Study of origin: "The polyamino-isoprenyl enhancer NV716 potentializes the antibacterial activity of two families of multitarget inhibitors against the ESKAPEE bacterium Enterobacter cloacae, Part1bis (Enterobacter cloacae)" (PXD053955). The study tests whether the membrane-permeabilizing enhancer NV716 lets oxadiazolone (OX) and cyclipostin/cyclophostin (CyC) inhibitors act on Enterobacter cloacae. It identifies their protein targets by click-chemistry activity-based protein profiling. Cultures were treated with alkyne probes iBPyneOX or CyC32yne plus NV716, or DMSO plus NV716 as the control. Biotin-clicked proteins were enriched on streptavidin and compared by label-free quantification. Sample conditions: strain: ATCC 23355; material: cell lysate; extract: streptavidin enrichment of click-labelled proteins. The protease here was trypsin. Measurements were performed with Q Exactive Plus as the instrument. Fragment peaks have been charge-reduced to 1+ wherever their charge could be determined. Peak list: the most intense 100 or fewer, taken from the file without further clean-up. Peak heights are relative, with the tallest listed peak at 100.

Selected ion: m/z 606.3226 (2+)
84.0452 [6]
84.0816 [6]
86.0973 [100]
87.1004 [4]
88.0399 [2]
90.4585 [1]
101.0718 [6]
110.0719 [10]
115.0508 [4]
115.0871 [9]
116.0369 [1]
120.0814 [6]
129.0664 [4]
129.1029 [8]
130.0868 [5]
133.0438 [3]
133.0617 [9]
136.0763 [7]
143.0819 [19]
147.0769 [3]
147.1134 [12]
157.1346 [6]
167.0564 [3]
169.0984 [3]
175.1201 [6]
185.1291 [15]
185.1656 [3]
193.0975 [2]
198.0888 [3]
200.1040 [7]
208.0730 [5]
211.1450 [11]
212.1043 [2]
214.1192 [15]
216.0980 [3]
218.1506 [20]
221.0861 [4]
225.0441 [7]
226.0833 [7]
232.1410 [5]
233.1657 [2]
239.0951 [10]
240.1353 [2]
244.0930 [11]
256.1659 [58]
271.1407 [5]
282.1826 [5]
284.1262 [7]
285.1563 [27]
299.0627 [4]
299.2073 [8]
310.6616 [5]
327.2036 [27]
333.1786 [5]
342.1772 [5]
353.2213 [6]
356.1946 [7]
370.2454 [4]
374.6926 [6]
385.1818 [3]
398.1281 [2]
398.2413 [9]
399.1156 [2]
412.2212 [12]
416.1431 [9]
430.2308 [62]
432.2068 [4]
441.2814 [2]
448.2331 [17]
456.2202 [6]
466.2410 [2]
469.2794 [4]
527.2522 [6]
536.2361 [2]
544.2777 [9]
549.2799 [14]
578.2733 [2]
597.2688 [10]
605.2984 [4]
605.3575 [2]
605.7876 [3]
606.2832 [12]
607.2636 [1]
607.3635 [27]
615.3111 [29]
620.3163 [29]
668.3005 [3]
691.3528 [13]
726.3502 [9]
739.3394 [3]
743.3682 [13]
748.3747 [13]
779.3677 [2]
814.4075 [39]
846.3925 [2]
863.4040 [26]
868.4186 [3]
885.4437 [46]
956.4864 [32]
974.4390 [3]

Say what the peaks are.
y1 +K	147.1134
y2 +A	218.1506
y3 +N[Deamidated]	333.1786
y4 +P	430.2308
y5 +N	544.2777
y6 +A	615.3111
y7 +Q	743.3682
y8 +A	814.4075
y9 +A	885.4437
y10 +A	956.4864
b2 +AA	143.0819
b3 +I	256.1659
b4 +A	327.2036
b5 +A	398.2413
b6 +A	469.2794
y1-H2O	129.1029
y1-NH3	130.0868
y4-H2O	412.2212
y5-NH3	527.2522
y7-NH3	726.3502
y9-NH3	868.4186
a2	115.0871
a4	299.2073
a5	370.2454
a6	441.2814
AI-CO internal	157.1346
AI internal	185.1291
AQ internal	200.1040
NP internal	212.1043
AAA internal	214.1192
AAQ internal	271.1407
PN[Deamidated]A internal	284.1262
AAAQ internal	342.1772
AQAN internal	385.1818
imm. Q-NH3	84.0452
imm. K-NH3	84.0816
imm. L/I	86.0973
imm. Q	101.0718
imm. L/I M+1	87.1004

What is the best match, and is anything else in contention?
AAIAAAQANPN[Deamidated]AK (0.99)

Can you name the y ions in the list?
y1, y2, y3, y4, y5, y6, y7, y8, y9 and y10.

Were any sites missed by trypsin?
None were missed.